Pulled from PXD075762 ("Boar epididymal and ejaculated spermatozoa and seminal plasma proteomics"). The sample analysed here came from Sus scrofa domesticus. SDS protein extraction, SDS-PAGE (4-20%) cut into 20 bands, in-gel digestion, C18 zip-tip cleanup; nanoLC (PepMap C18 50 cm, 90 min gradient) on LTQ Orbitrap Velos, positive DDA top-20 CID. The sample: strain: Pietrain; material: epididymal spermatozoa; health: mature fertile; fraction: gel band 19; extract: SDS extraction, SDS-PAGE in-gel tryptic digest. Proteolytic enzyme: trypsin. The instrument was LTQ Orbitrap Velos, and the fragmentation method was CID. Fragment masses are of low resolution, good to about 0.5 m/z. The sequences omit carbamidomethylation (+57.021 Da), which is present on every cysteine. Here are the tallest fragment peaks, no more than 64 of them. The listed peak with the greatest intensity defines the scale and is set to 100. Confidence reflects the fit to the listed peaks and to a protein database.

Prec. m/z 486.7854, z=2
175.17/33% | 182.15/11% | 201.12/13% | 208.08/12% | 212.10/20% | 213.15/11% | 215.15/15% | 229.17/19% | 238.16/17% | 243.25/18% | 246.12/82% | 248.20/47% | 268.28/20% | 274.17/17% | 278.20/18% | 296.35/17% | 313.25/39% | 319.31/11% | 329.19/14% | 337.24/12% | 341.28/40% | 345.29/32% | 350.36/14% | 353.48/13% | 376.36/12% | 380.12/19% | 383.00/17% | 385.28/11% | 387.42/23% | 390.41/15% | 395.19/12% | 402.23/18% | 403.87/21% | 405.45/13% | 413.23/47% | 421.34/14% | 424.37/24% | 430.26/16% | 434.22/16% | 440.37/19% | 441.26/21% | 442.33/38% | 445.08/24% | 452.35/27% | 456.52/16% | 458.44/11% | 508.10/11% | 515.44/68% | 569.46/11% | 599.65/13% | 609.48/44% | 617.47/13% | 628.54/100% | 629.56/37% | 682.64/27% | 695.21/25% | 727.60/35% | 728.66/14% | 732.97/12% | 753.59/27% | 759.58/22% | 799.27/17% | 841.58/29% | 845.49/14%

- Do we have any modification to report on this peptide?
  No.

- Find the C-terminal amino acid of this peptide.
  Arginine (R).

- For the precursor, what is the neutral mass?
  (m/z − 1.00728) × 2 = 971.556 Da.

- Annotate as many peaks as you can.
  175.17 [y1+], 229.17 [b2-NH3+], 246.12 [b2+], 274.17 [y2+], 345.29 [b3+], 387.42 [y3+], 421.34 [y7++], 440.37 [b4-H2O+], 458.44 [b4+], 515.44 [y4+], 628.54 [y5+], 629.56 [y5+ isotope], 727.60 [y6+], 728.66 [y6+ isotope], 841.58 [y7+]

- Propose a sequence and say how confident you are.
  1. MNVLQIVR: 99%

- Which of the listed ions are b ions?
  b2, b3 and b4.

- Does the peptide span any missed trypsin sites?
  No.